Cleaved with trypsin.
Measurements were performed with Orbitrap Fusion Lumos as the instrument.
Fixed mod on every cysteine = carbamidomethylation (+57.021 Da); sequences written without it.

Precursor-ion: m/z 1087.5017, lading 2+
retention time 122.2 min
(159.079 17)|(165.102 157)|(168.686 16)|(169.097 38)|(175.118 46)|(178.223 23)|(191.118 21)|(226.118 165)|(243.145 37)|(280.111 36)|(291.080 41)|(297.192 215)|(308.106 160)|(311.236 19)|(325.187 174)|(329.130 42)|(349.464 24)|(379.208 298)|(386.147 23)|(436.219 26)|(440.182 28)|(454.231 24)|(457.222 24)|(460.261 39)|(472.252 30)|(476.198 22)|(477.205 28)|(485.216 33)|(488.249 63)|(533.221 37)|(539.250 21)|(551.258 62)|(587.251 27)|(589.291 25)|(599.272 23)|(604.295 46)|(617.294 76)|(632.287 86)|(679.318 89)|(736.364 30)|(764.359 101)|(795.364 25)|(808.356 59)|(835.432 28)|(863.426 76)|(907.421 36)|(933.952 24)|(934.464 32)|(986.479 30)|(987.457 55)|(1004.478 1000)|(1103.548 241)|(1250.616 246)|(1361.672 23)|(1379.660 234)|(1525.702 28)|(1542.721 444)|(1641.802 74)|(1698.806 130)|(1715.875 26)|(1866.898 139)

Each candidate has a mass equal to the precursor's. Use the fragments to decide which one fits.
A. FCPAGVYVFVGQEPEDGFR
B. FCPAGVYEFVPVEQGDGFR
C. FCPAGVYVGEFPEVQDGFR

Answer: B, FCPAGVYEFVPVEQGDGFR.

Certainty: 0.99
Annotated peaks: 169.097 [int. PA], 175.118 [y1], 226.118 [int. PAG], 280.111 [a2], 308.106 [b2], 325.187 [int. PAGV], 329.130 [int. CPA], 379.208 [y3], 386.147 [int. CPAG], 440.182 [int. YEF], 454.231 [int. PVEQ], 476.198 [b4], 477.205 [y4-17], 488.249 [int. PAGVY], 533.221 [b5], 539.250 [int. VYEF], 551.258 [y5], 604.295 [a6], 617.294 [y11-17^2], 632.287 [b6], 679.318 [y6], 808.356 [y7], 907.421 [y8], 933.952 [y17^2], 986.479 [y9-18], 987.457 [y9-17], 1004.478 [y9], 1103.548 [y10], 1250.616 [y11], 1379.660 [y12], 1525.702 [y13-17], 1542.721 [y13], 1641.802 [y14], 1698.806 [y15], 1866.898 [y17]